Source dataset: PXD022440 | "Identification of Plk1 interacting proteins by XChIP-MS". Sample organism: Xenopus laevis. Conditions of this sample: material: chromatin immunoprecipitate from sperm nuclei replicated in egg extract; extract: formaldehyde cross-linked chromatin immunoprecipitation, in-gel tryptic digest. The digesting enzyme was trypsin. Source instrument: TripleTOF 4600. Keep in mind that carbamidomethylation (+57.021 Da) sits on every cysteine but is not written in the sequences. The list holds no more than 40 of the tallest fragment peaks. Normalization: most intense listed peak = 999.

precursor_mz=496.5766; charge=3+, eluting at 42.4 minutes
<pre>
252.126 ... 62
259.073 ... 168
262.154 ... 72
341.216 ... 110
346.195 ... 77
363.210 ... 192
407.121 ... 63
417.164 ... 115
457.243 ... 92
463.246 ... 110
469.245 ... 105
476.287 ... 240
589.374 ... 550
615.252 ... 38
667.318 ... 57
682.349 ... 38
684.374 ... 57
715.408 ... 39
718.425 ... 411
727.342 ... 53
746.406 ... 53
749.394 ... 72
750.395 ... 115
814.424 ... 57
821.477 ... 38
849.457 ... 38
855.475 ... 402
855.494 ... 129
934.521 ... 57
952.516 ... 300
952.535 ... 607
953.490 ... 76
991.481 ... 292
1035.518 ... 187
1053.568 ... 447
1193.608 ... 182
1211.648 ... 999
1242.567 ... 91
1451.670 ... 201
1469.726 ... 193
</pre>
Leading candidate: EM[+15.9949]GTTPHEILTSR
Match probability: 0.99
Modified residues: oxidation on M2
Elemental formula: C61H102N18O23S
Calculated mass: 1486.7086 Da
Intensity explained: 50%
Bonds covered: 7 of 12
Protein's organism: Xenopus laevis
Residues whose order the peaks leave open: E1-M2, G3-T4, H7-E8, L10-T11, S12-R13
Matched peaks: y2 262.154, y4 476.287, y5 589.374, y7 855.475, y8 952.535, y9 1053.568, y11 1211.648, y8-H2O 934.521, b2-H2O 259.073, b6-H2O 615.252